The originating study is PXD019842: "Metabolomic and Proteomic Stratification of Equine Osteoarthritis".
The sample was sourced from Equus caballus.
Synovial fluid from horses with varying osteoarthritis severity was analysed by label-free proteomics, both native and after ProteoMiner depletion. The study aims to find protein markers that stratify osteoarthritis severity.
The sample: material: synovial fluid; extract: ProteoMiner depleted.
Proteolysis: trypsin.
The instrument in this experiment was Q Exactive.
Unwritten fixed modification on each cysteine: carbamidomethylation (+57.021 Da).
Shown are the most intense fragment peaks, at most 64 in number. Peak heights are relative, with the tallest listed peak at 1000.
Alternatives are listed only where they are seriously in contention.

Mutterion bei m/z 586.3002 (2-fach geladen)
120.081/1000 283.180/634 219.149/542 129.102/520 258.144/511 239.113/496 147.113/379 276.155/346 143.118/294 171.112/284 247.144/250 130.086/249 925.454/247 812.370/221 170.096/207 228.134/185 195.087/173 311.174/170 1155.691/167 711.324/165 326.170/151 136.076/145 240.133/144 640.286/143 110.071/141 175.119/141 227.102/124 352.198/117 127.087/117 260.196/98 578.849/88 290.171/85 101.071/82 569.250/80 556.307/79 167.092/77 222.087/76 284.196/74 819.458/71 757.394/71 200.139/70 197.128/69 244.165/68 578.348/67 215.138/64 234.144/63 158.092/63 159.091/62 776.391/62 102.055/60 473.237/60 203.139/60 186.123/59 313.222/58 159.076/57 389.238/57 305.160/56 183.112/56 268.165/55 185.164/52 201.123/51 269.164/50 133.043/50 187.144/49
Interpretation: FVLTAASCFR [very high]
Mass error: +0.2 ppm | Intensity explained: 28% | From protein: Azurocidin (AZU1, A0A3Q2HZX9) | Organism: Equus caballus
Fragment matches: 175.119 [y1], 569.250 [y4], 640.286 [y5], 711.324 [y6], 812.370 [y7], 925.454 [y8], 247.144 [b2], 158.092 [y1-NH3], 305.160 [y2-NH3], 219.149 [a2], 120.081 [imm F], 133.043 [imm C(cam)]